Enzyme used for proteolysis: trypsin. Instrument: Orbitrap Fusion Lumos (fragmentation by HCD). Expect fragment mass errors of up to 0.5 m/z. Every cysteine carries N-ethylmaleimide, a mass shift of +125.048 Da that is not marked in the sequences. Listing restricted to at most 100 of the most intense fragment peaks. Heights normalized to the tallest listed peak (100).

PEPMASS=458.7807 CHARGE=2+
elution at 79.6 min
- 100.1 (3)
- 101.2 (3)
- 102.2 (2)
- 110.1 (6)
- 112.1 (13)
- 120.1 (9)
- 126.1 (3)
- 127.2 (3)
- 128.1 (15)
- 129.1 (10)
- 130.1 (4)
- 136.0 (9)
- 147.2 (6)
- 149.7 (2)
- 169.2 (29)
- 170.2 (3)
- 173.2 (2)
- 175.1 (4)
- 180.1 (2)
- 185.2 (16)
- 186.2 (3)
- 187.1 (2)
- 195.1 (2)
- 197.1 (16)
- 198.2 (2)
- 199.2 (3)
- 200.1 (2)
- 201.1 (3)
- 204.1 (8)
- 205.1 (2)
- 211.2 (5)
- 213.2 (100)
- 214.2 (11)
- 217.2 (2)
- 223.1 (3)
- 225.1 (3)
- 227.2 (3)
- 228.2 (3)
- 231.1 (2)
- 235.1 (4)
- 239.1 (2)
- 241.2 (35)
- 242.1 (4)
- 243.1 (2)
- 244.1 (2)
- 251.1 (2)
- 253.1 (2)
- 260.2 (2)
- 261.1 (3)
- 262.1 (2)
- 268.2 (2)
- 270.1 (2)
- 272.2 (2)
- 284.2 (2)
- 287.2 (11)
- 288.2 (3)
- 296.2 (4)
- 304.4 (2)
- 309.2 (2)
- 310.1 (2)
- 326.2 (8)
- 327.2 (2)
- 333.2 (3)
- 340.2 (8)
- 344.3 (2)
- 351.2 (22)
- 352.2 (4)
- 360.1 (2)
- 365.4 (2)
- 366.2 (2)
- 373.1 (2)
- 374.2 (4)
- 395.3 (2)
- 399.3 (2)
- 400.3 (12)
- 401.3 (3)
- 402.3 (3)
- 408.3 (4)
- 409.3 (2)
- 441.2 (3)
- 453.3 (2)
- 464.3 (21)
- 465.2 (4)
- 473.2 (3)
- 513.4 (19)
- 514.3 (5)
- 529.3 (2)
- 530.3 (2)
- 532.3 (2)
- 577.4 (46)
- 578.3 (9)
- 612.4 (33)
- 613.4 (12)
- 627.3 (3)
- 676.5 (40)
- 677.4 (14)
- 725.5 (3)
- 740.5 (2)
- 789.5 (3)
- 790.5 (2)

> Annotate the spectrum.
y1 +K (147.2), y2 +G (204.1), y3 +M[Oxidation] (351.2), y4 +L (464.3), y5 +L (577.4), y6 +V (676.5), y7 +L (789.5), b1 +[Delta:H(2)C(2)]-T (128.1), b2 +L (241.2), b3 +V (340.2), y3-H2O (333.2), b2-H2O (223.1), a1 (100.1), a2 (213.2), y3 iso1 (352.2), y4 iso1 (465.2), y5 iso1 (578.3), y6 iso1 (677.4), y7 iso1 (790.5)

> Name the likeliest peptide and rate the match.
[Delta:H(2)C(2)]-TLVLLM[Oxidation]GK
Match confidence: 0.85

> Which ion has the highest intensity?
For m/z 213.2, the assignment is a2: the first 2 residues (TL), charge 1+, minus CO.

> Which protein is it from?
Profilin-1 (PFN1, P07737, Homo sapiens), residues 109 to 116; number of other genes with the same peptide: 1.

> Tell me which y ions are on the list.
y1, y2, y3, y4, y5, y6 and y7.

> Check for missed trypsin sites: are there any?
No missed cleavages.